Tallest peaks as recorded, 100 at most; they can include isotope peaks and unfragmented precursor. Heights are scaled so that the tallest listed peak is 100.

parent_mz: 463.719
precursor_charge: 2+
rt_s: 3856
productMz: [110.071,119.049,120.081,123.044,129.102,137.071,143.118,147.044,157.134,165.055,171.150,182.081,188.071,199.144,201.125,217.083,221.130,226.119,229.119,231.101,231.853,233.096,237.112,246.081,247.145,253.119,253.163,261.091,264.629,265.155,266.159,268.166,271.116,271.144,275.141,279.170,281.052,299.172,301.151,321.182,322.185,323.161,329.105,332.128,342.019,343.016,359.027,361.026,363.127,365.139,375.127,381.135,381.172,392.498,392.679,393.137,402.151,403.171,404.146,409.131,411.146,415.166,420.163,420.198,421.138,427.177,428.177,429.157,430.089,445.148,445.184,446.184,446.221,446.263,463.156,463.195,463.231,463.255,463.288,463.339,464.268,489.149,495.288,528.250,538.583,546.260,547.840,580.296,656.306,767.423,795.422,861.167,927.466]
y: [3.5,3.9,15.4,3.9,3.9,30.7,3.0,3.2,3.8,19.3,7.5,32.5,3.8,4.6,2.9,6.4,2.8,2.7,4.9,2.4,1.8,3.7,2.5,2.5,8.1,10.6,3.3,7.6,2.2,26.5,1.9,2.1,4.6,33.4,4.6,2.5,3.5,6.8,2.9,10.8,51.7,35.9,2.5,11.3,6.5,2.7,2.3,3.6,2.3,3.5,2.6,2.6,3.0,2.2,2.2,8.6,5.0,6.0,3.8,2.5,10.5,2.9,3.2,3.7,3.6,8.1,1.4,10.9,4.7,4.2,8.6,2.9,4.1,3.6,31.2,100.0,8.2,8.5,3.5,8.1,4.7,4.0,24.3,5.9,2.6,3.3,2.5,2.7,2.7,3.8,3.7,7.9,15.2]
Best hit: MEALTQAY, probability 90%
Molecular formula: C40H63N9O14S
Share of listed intensity explained: 10%
Bonds covered: 5 of 7
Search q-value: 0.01
Protein match: CUGBP Elav-like family member 1 (CELF1, Q92879)
Location: 356-363
Observed mass: 925.423 Da
Stretches of unproven order: M1-E2, L4-T5
Identified fragments: 182.081 y1, 332.128 b3, 253.119 y2, 261.091 b2, 528.250 b5-H2O, 233.096 a2, 546.260 b5, 656.306 b6-H2O

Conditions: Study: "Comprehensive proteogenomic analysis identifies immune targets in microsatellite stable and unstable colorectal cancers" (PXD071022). Taxon: Homo sapiens. Was there a digestion step? No, the peptides were measured without protease treatment. Data were collected on Orbitrap Ascend.